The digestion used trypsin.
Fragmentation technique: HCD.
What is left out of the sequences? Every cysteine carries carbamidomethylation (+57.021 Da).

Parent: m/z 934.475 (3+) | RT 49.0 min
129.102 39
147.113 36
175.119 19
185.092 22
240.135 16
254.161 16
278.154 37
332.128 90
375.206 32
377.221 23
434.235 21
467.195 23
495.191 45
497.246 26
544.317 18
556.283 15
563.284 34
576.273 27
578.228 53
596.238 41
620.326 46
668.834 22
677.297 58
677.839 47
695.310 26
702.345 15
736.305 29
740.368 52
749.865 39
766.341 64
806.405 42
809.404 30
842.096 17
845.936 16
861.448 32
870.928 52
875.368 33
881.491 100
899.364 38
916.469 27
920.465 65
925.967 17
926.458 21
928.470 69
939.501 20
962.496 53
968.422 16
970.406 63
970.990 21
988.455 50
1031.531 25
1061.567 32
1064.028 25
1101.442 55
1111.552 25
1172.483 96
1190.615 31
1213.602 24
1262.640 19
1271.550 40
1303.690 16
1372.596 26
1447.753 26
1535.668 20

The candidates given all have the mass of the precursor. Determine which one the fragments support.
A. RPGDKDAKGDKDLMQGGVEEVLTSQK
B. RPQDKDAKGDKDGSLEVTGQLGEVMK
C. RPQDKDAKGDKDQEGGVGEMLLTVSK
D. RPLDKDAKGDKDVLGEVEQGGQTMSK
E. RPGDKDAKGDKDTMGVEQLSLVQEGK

B. Ion types: b and y; matched: 5 for A, 26 for B, 13 for C, 2 for D and 4 for E.

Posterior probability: 99%
Fragment annotation:
- y1, 147.113
- y2, 278.154
- y3, 377.221
- y5, 563.284
- y8, 861.448
- y9, 962.496
- y10, 1061.567
- y11, 1190.615
- y12, 1303.690
- y14, 1447.753
- y16^2, 845.936
- y20^2, 1031.531
- b2, 254.161
- b4, 497.246
- b6, 740.368
- b8, 939.501
- b10, 1111.552
- b10^2, 556.283
- b11^2, 620.326
- b12^2, 677.839
- b14^2, 749.865
- b15^2, 806.405
- b16^2, 870.928
- b17^2, 920.465
- b18^2, 970.990
- b24^2, 1262.640
- y1-H2O, 129.102
- b12-H2O^2, 668.834
- precursor-H2O^3, 928.470